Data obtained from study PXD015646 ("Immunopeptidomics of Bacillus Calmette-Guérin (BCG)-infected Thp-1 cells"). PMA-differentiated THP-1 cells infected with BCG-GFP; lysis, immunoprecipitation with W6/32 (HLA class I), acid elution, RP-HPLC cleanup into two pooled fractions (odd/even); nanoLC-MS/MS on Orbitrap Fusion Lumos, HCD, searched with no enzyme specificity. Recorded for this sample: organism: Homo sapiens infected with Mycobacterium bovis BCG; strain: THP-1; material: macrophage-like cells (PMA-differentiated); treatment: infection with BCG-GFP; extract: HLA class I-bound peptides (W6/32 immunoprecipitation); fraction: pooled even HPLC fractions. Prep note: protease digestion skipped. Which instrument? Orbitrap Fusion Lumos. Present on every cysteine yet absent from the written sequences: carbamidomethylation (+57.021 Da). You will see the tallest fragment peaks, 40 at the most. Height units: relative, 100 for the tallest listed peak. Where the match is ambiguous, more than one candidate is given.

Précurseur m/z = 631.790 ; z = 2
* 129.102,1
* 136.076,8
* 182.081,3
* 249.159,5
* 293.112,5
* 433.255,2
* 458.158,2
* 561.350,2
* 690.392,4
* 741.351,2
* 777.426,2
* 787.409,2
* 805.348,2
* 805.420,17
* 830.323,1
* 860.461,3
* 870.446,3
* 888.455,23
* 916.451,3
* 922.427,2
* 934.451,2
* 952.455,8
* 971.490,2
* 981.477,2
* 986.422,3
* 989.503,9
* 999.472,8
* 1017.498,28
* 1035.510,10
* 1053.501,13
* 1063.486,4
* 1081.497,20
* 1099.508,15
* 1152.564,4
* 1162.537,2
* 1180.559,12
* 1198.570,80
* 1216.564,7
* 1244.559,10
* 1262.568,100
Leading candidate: YLRKEDM(+15.99)EY
Confidence in the match: 0.99
PTMs: oxidation on M7
Molecular formula: C55H83N13O19S
Monoisotopic mass: 1261.5649 Da
Share of listed intensity explained: 65%
Marked peaks: y1 (182.081), y3 (458.158), y6 (830.323), y7 (986.422), y8 (1099.508), b3 (433.255), b4 (561.350), b5 (690.392), b6 (805.420), b7 (952.455), b8 (1081.497), y2-H2O (293.112), y7-CH4SO (922.427), y8-CH4SO (1035.510), b6-H2O (787.409), b7-CH4SO (888.455), b7-H2O (934.451), b8-CH4SO (1017.498), b8-H2O (1063.486), a2 (249.159), a6 (777.426), a8 (1053.501), prec (1262.568), imm. Y (136.076)